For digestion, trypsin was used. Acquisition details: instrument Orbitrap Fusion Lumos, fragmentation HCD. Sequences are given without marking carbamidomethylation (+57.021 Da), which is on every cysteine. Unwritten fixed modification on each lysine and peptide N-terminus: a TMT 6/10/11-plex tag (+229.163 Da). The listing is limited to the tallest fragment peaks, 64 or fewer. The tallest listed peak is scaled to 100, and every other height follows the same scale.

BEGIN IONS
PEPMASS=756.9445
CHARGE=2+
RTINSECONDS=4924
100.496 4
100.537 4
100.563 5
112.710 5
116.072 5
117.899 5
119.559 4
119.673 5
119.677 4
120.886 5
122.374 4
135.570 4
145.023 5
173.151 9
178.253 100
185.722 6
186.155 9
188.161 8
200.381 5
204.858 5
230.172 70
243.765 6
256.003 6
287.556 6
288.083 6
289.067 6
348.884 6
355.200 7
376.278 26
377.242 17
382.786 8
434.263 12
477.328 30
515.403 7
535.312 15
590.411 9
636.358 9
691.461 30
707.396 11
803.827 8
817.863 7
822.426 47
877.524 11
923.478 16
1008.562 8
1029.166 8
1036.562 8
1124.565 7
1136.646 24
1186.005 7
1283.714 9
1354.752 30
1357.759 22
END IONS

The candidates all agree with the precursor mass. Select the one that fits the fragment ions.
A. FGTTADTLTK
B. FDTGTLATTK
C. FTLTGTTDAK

A
Count of matched b and y ions: 14 for A, 5 for B and 3 for C.

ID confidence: near certain, 99%
Identified fragments: 230.172 tag ion; 376.278 y(1); 377.242 b(1); 434.263 b(2); 477.328 y(2); 535.312 b(3); 590.411 y(3); 636.358 b(4); 691.461 y(4); 707.396 b(5); 822.426 b(6); 877.524 y(6); 923.478 b(7); 1008.562 a(8); 1036.562 b(8); 1136.646 y(9)